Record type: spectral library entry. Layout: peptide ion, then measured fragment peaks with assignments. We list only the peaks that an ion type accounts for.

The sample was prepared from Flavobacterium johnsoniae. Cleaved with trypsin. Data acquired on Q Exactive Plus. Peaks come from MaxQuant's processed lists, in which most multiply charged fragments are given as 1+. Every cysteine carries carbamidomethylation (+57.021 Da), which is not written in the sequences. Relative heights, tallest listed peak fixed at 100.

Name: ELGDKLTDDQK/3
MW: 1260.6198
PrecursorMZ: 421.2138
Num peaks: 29
88.040 3 D immonium
101.071 5 Q immonium
102.055 7 a_1
129.102 100 y_1-H2O
130.086 14 y_1-NH3
147.113 28 y_1
173.055 4 int. GD
215.139 22 a_2
217.082 3 int. TD
225.123 20 b_2-H2O
242.186 2 int. KL
244.129 4 int. DK
257.160 18 y_2-H2O
258.144 35 y_2-NH3
275.171 30 y_2
301.149 5 int. GDK
373.171 3 y_3-NH3
390.199 12 y_3
414.234 14 int. LGDK
415.717 4 y_7-NH3²⁺
481.742 2 y_8²⁺
505.224 22 y_4
606.272 44 y_5
638.349 7 b_6-H2O
701.340 3 y_6-H2O
719.357 25 y_6
847.452 10 y_7
1001.488 17 y_9-H2O
1019.499 46 y_9
Confidence: 0.99

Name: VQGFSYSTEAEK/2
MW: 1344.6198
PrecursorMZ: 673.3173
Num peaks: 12
120.080 6 F immonium
129.102 12 y_1-H2O
136.075 10 Y immonium
147.113 6 y_1
211.107 16 b_2-NH3
228.134 35 b_2
285.154 16 b_3
347.192 9 y_3
614.773 14 y_11-H2O²⁺
827.379 13 y_7
914.407 23 y_8
1118.496 100 y_10
Confidence: 0.99

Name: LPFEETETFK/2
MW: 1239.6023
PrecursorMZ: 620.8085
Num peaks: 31
86.097 31 L/I immonium
102.055 2 E immonium
120.081 24 F immonium
129.102 14 y_1-H2O
130.086 7 y_1-NH3
147.113 14 y_1
183.149 15 a_2
211.144 12 b_2
217.133 25 int. PF-CO
221.128 1 int. TF-CO
245.128 14 int. PF
249.122 3 int. TF
276.170 1 y_2-H2O
277.118 5 int. FE
294.181 7 y_2
358.212 2 b_3
374.170 5 int. PFE
395.230 7 y_3
503.212 3 int. PFEE
515.735 2 y_8²⁺
612.297 1 precursor-NH3²⁺
625.319 9 y_5
736.351 2 y_6-H2O
754.360 18 y_6
865.397 4 y_7-H2O
883.404 47 y_7
1012.462 3 y_8-H2O
1030.473 64 y_8
1109.518 5 y_9-H2O
1127.525 100 y_9
1240.606 9 precursor
Confidence: 0.99